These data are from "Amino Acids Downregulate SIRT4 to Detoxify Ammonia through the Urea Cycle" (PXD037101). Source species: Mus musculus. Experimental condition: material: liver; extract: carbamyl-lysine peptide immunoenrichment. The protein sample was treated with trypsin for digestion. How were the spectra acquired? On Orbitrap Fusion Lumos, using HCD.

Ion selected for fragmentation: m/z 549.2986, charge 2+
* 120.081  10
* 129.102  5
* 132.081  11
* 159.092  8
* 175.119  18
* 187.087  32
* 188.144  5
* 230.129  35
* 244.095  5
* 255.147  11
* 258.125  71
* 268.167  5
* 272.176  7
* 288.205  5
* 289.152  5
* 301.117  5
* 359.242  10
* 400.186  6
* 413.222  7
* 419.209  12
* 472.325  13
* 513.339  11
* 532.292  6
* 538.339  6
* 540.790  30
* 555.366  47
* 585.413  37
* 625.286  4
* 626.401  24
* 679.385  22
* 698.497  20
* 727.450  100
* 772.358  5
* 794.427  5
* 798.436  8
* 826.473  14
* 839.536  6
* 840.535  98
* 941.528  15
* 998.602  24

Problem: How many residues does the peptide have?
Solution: Its length is 8 residues.

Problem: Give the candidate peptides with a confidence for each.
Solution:
* RFDFLFPR (highly likely)

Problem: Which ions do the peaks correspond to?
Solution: 120.08 (immonium F) | 175.12 (y1) | 255.15 (y2-NH3) | 272.18 (y2) | 419.21 (b3) | 540.79 (p-NH3++) | 679.39 (y5) | 794.43 (y6)

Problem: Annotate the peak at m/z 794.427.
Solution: m/z 794.427 corresponds to y6, i.e. the last 6 residues (DFLFPR), charge 1+.

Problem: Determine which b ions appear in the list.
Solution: b3.

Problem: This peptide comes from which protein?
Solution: 7-alpha-hydroxycholest-4-en-3-one 12-alpha-hydroxylase (Cyp8b1, O88962), residues 207 to 214.

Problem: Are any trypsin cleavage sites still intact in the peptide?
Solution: The count is 1, after R1.